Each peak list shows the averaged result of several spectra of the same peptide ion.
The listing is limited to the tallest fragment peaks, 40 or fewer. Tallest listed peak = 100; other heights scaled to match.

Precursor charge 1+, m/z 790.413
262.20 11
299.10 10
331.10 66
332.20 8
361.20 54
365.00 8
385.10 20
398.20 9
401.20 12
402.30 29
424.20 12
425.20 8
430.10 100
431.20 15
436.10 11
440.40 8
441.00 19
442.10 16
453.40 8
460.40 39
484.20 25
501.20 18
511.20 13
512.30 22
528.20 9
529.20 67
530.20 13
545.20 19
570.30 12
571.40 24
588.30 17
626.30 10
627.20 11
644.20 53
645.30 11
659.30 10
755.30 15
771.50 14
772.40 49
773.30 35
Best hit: MAQVVDK [0.99]
Modifications: none | Formula: C33H59N9O11S | Matched intensity: 61% | Bond coverage: 6 of 6 | Source protein: Acetyl-coenzyme A synthetase (acs, P27550) | Residues: 342-348 | Taxon: Escherichia coli
Fragment matches: b4 at 430.10, b5 at 529.20, b3 at 331.10, y3 at 361.20, b6 at 644.20, parent-18 at 772.40, y4 at 460.40, a5 at 501.20, y5 at 588.30, b4 isotope at 431.20, b5 isotope at 530.20, b5-18 at 511.20, y5-18 at 570.30, b6 isotope at 645.30, y2 at 262.20, y6 at 659.30, b6-18 at 626.30

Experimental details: Sample species: Escherichia coli. The data were collected using CID fragmentation. Fragment masses are of low resolution, good to about 0.5 m/z.